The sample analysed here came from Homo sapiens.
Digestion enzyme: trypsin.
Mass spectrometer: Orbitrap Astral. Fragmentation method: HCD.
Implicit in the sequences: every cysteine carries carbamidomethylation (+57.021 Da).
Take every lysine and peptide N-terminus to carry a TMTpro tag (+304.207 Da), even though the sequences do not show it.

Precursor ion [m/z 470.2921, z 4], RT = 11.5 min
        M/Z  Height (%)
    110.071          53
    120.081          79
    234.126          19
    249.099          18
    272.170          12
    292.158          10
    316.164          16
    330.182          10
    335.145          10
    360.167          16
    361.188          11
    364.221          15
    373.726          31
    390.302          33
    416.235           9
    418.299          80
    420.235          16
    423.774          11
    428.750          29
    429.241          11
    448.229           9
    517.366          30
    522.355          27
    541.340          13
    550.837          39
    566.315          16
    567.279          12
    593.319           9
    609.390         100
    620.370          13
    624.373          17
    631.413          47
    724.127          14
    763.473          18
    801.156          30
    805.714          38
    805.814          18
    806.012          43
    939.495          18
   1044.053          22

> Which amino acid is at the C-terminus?
Lysine, written K.

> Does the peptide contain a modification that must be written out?
The answer is no.

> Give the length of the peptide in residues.
11 residues long.

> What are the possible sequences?
IVNFLLQHSAK
Est. probability: 99%
Competing matches: none in contention

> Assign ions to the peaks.
H immonium 110.07
F immonium 120.08
int(VNF) 361.19
y4^2 373.73
a1 390.30
b1 418.30
y5-H2O^2 428.75
y5-NH3^2 429.24
b2 517.37
y2 522.36
y7^2 550.84
y3 609.39
y8^2 624.37
b3 631.41

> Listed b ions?
b1, b2 and b3.